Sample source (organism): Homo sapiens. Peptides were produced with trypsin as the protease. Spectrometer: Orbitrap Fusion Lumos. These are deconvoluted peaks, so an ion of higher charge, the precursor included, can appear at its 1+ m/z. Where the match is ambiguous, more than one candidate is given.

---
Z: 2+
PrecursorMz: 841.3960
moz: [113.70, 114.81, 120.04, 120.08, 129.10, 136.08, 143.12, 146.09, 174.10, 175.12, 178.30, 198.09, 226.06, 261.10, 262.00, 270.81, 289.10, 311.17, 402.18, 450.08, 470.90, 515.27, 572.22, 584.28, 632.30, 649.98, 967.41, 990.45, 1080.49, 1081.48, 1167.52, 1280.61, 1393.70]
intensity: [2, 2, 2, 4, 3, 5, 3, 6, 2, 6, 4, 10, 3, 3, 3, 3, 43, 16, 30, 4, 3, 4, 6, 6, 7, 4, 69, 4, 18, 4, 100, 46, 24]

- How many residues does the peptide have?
  Number of residues: 14.

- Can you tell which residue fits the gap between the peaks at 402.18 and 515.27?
  Gap of 113.09 observed, consistent with residue mass 113.08 for leucine or isoleucine (L/I).

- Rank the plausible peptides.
  (cam)-AC(cam)LISLGYDVENDR (confidence 85%); alternatively other (confidence 15%)

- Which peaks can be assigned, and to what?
  136.08 -> imm Y, 175.12 -> y1, 261.10 -> a2, 289.10 -> b2, 402.18 -> b3, 515.27 -> b4, 584.28 -> b5-H2O, 632.30 -> y5, 967.41 -> y8, 1080.49 -> y9, 1167.52 -> y10, 1280.61 -> y11, 1393.70 -> y12

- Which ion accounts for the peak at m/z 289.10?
  The identity of the m/z 289.10 peak is b2: the first 2 residues (AC), charge 1+.